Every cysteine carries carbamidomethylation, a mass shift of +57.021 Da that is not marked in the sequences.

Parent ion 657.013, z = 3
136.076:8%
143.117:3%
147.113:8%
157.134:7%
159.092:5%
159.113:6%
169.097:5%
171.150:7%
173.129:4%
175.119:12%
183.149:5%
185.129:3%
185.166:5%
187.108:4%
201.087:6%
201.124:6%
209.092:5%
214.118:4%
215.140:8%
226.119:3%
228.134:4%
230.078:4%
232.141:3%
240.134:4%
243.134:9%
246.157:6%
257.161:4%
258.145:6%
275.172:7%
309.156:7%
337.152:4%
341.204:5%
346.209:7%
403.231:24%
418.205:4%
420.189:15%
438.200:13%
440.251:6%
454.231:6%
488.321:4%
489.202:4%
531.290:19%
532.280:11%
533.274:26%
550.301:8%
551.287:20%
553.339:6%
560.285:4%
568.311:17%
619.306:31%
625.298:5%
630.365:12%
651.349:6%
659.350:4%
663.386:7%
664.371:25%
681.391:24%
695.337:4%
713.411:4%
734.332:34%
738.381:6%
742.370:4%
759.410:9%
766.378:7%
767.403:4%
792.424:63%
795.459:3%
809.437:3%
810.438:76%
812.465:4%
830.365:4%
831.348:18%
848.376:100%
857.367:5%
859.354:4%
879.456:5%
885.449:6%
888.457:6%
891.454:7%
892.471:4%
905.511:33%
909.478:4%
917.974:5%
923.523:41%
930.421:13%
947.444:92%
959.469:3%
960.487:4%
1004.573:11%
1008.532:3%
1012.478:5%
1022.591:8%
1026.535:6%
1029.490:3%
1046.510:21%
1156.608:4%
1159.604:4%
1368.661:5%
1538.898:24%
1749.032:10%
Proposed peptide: QPGATLIELVVNDSEGAQK (confident, 99%)
Mods: none
Neutral mass: 1968.017 Da
Peak assignments: y1 (147.113) | y2 (275.172) | y3 (346.209) | y4 (403.231) | y6 (619.306) | y7 (734.332) | y8 (848.376) | y9 (947.444) | y10 (1046.510) | y11 (1159.604) | b2 (226.119) | b6 (568.311) | b7 (681.391) | b8 (810.438) | b9 (923.523) | b10 (1022.591) | y2-H2O (257.161) | y2-NH3 (258.145) | y8-H2O (830.365) | y8-NH3 (831.348) | y9-NH3 (930.421) | y10-NH3 (1029.490) | b2-NH3 (209.092) | b4-NH3 (337.152) | b5-NH3 (438.200) | b6-H2O (550.301) | b6-NH3 (551.287) | b7-H2O (663.386) | b7-NH3 (664.371) | b8-H2O (792.424) | b9-H2O (905.511) | b10-H2O (1004.573) | internal VN (214.118) | internal TL (215.140) | internal ND (230.078) | internal IE (243.134) | internal PGATL (440.251) | internal PGATLI (553.339)

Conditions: Sample organism: Enterobacter cloacae. Digestion: trypsin. Note that the instrument was Q Exactive Plus. Note that fragments of known charge are reported as if singly charged.